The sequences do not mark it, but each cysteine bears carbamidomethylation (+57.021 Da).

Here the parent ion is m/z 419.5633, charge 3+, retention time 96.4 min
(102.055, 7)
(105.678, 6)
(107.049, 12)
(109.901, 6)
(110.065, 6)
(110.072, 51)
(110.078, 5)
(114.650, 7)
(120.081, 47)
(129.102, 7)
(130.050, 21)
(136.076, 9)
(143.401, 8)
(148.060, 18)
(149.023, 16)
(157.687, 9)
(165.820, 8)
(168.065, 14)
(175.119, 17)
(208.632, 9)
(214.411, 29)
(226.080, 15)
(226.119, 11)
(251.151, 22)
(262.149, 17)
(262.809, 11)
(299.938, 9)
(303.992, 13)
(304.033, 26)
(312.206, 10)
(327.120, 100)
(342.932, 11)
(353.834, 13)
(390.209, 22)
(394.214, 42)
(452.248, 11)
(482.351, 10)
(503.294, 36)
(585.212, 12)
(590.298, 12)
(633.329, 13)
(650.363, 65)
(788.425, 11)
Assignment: QDILHFLQSR
Estimated confidence: 0.99
Alternative assignments: none close
PTMs: none | Monoisotopic mass: 1255.6673 Da | Mass error: +0.6 ppm | Matched intensity: 44% | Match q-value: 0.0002 | Protein: Single-stranded-DNA-specific exonuclease RecJ (recJ, A0AAI8ML44) | Residues: 12-21 | Protein's organism: Helicobacter cinaedi
Matched peaks: y1 (175.119); y2 (262.149); y3 (390.209); y4 (503.294); y5 (650.363); y6^2 (394.214); b2-H2O (226.080); b4-H2O (452.248); b5-NH3 (590.298); internal LH (251.151); imm H (110.072); imm F (120.081)

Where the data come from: The sample originates from Helicobacter cinaedi CCUG 18818 = ATCC BAA-847. Sample conditions: strain: ATCC BAA-847. Digestion of the proteins employed trypsin. The mass spectrometer was Q Exactive HF.